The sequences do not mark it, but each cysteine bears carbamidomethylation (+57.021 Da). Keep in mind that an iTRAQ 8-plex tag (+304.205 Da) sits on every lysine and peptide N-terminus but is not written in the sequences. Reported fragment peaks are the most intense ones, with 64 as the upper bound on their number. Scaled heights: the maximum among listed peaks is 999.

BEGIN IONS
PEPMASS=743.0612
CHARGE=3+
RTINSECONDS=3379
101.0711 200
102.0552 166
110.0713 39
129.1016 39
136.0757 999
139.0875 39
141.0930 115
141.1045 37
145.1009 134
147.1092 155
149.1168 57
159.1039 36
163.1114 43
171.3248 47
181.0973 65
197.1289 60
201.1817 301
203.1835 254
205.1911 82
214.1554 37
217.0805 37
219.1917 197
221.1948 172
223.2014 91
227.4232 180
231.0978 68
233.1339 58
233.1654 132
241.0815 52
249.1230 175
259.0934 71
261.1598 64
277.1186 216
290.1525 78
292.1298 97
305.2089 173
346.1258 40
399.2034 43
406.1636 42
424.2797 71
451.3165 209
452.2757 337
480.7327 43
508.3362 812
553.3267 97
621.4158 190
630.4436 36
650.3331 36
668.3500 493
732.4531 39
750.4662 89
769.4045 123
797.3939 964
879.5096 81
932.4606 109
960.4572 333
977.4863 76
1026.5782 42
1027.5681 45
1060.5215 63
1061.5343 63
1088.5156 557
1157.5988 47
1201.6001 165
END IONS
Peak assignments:
y1 451.3165
y2 508.3362
y3 621.4158
y4 750.4662
y5 879.5096
y6 1026.5782
b1 452.2757
b2 553.3267
b3 668.3500
b4 797.3939
b5 960.4572
b6 1088.5156
b7 1201.6001
y4-18 732.4531
b3-18 650.3331
a1 424.2797
a4 769.4045
a5 932.4606
a6 1060.5215
internal-TD 217.0805
internal-EE-28 231.0978
internal-LF-28 233.1654
internal-EE-18 241.0815
internal-FE-28 249.1230
internal-EE 259.0934
internal-LF 261.1598
internal-FE 277.1186
internal-YQ 292.1298
internal-TDE 346.1258
immonium Q 101.0711
immonium E 102.0552
immonium Y 136.0757
intact tag 305.2089
a6 isotope 1061.5343
Call: FTDEYQLFEELGK (prob. 99%)
Modified residues: only the fixed ones
Molecular formula: C89[13C]14H155N21[15N]2O31
Monoisotopic mass: 2226.1670 Da
Matched intensity: 74%
Backbone bonds with an ion: 12 of 12
Protein match: calcium/calmodulin-dependent protein kinase (CAMK2D, A0A452E1R1)
Protein positions: 10-22
Neutral mass: 2226.162 Da
Stretches of unproven order: none

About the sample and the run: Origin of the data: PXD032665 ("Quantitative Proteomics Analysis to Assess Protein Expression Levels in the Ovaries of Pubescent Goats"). Taxonomy: Capra hircus. Ovarian proteins extracted, trypsin digested, iTRAQ labelled and pooled; Easy-nLC 1200 C18 nano-LC (60 min gradient) coupled to Orbitrap Exploris 480, nano-ESI positive, data-dependent acquisition with HCD. Recorded for this sample: strain: Anhui white goat; material: ovary; itraq mix: prepubertal and pubertal ovaries. The enzyme used for digestion was trypsin.